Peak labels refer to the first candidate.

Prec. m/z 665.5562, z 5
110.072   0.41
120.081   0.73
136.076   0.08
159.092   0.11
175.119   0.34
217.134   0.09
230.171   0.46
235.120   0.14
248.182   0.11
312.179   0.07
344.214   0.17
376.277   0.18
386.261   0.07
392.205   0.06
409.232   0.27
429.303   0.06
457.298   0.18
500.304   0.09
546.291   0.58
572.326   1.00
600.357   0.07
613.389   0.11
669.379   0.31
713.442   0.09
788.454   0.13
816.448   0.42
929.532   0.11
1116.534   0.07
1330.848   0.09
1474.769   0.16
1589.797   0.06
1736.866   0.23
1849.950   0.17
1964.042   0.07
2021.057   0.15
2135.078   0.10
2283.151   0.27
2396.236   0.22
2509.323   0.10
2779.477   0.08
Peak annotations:
| m/z | ion |
|---|---|
| 175.119 | y(1) |
| 312.179 | y(2) |
| 409.232 | y(3) |
| 546.291 | y(4) |
| 1116.534 | y(10) |
| 2135.078 | y(17) |
| 344.214 | b(1) |
| 457.298 | b(2) |
| 572.326 | b(3) |
| 669.379 | b(4) |
| 816.448 | b(5) |
| 929.532 | b(6) |
| 392.205 | y(3)-NH3 |
| 429.303 | a(2) |
| 788.454 | a(5) |
| 235.120 | internal-HP |
| 110.072 | H immonium |
| 120.081 | F immonium |
| 230.171 | cleaved tag |
Candidate peptides:
- (+229.16)-NLDPFLLFDEFK(+229.16)GGRPGGFPDHPHR (near certain, 99%)
Elemental formula: C149[13C]8H229N39[15N]2O39; Calculated monoisotopic mass: 3322.7405 Da; Protein match: Pirin (PIR, O00625); Species: Homo sapiens; Order not shown by the fragments: L7-F8, D9-R15, P16-D21

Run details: Sample from Homo sapiens. Sample details: strain: iPSC line with NKX2-1 GFP and SFTPC tdTomato reporters; material: iPSC-derived alveolar epithelial type 2 cells; genotype: doxycycline-inducible KRAS G12D in AAVS1; extract: whole proteome; tmt mix: doxycycline vs vehicle. Cleavage enzyme: trypsin. Instrument | Q Exactive HF-X. Peaks come from MaxQuant's processed lists, in which most multiply charged fragments are given as 1+.